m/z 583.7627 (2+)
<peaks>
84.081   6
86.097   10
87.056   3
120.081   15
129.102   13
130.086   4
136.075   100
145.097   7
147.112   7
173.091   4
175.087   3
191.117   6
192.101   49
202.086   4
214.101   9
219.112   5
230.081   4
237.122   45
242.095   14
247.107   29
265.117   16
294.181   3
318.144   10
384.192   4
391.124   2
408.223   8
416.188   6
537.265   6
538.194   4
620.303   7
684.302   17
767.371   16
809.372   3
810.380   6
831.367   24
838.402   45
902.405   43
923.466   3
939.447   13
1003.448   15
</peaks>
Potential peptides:
#1 YTAFM(+15.99)ENFK 99%
Calculated monoisotopic mass: 1165.5114 Da | Precursor mass error: -0.5 ppm | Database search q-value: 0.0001 | Residues whose order the peaks leave open: none
Assigned peaks:
<peaks>
84.081   6 immonium K-NH3
86.097   10 unassigned
87.056   3 immonium N
120.081   15 immonium F
129.102   13 y1-H2O
130.086   4 y1-NH3
136.075   100 immonium Y
145.097   7 internal TA-CO
147.112   7 y1
173.091   4 internal TA
175.087   3 unassigned
191.117   6 internal AF-CO
192.101   49 unassigned
202.086   4 unassigned
214.101   9 unassigned
219.112   5 internal AF
230.081   4 unassigned
237.122   45 a2
242.095   14 unassigned
247.107   29 b2-H2O
265.117   16 b2
294.181   3 y2
318.144   10 b3-H2O
384.192   4 unassigned
391.124   2 internal M(+15.99)EN
408.223   8 y3
416.188   6 y6 2+
537.265   6 y4
538.194   4 internal FM(+15.99)EN
620.303   7 y5-CH4SO
684.302   17 y5
767.371   16 y6-CH4SO
809.372   3 unassigned
810.380   6 unassigned
831.367   24 y6
838.402   45 y7-CH4SO
902.405   43 y7
923.466   3 unassigned
939.447   13 unassigned
1003.448   15 y8
</peaks>

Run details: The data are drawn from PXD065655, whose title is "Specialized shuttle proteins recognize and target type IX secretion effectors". The sample under study is from Flavobacterium johnsoniae. Sample details: strain: CJ1827 (streptomycin-resistant derivative of ATCC 17061); material: cell lysate; medium: Casitone Yeast Extract (CYE); extract: anti-GFP co-immunoprecipitation after DSSO cross-linking. Proteolytic enzyme: trypsin. Tandem mass spectra were obtained on Q Exactive Plus. Charge deconvolution was applied to those fragments whose charge was readable.